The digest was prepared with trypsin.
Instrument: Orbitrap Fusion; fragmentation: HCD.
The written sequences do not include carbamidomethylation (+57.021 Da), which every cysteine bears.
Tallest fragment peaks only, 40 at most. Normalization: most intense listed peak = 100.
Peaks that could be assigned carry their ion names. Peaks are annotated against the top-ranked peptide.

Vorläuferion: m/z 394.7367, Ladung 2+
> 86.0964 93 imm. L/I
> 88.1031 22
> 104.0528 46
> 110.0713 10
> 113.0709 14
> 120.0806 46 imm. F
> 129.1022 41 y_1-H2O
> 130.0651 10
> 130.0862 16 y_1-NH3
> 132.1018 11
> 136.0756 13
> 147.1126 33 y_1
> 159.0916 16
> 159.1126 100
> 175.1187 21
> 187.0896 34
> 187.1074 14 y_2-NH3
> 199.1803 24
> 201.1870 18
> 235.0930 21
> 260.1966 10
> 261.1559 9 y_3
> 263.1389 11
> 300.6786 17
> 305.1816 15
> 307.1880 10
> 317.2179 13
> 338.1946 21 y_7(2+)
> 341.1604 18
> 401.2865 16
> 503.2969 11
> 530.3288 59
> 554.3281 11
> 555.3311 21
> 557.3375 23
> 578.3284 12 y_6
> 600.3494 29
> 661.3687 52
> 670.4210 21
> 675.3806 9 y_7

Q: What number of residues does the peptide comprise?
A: 8 residues.

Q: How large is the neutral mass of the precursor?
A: Take the m/z, subtract 1.00728, multiply what remains by 2, and you get 787.459 Da.

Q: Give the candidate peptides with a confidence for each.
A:
* LPGFIGGK (prob. 95%)

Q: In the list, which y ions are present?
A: y1, y3, y6 and y7.

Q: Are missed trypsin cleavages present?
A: None present.